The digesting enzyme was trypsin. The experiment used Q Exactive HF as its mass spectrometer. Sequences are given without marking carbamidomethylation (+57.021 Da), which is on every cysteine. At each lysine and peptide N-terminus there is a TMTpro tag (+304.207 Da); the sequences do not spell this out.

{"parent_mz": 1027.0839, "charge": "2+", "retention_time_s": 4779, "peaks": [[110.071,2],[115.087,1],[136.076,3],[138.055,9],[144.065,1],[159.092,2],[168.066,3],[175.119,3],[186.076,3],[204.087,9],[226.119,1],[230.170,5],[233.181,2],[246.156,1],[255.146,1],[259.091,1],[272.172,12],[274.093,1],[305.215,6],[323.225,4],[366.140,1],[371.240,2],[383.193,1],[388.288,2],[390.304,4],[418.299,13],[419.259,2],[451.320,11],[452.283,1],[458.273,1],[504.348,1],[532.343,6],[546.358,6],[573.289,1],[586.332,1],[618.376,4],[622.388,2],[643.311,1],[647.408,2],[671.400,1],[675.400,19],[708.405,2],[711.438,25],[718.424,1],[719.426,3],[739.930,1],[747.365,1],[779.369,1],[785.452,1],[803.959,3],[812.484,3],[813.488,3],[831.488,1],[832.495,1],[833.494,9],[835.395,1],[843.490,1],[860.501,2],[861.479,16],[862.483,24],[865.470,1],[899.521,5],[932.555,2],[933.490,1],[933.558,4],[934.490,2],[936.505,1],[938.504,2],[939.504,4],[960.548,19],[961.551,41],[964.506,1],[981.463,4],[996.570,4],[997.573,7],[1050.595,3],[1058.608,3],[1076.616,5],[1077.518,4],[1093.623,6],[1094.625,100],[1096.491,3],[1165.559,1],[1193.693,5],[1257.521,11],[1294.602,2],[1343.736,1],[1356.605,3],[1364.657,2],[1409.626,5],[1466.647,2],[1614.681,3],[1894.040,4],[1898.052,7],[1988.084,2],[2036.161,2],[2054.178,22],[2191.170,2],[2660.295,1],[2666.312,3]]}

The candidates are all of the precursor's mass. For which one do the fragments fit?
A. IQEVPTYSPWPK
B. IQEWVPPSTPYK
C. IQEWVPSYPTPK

The answer is B, IQEWVPPSTPYK.

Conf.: very strong, 99%
Assigned peaks: 711.438 -> y3, 675.400 -> b3, 960.548 -> b5, 861.479 -> b4, 418.299 -> b1, 451.320 -> y1, 305.215 -> intact tag, 546.358 -> b2, 1093.623 -> y7, 899.521 -> y5, 996.570 -> y6, 390.304 -> a1, 136.076 -> imm. Y, 812.484 -> y4, 932.555 -> a5, 647.408 -> a3, 159.092 -> imm. W, 383.193 -> int(PPST), 643.311 -> int(PPSTPY)